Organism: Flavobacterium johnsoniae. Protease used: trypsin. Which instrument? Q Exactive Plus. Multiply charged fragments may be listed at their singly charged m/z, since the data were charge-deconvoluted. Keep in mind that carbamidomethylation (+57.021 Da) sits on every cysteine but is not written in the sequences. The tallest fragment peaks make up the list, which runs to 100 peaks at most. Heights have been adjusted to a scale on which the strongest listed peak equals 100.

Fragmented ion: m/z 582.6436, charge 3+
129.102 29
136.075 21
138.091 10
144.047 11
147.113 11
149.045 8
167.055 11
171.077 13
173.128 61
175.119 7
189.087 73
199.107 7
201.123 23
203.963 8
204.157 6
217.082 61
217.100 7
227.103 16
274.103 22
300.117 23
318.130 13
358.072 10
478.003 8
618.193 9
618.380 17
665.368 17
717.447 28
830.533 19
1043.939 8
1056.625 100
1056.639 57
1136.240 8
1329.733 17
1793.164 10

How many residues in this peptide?
16 residues long.

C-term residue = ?
Residue: lysine (K).

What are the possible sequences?
SETVSADPEIVELTKK [0.99]

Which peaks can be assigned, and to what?
- 147.11: y1
- 618.38: y5
- 717.45: y6
- 830.53: y7
- 1056.63: y9
- 1329.73: y12
- 665.37: y12^2+
- 217.08: b2
- 318.13: b3
- 129.10: y1-H2O
- 300.12: b3-H2O
- 189.09: a2
- 173.13: internal TV-CO
- 199.11: internal PE-CO
- 201.12: internal TV
- 227.10: internal PE
- 274.10: internal SAD

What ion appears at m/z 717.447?
The peak at m/z 717.447 comes from y6, that is, the last 6 residues (VELTKK), charge 1+.

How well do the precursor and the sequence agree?
The m/z calculates to 582.6438, so the error is -0.3 ppm.

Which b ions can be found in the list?
b2 and b3.

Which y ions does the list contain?
y1, y5, y6, y7, y9 and y12.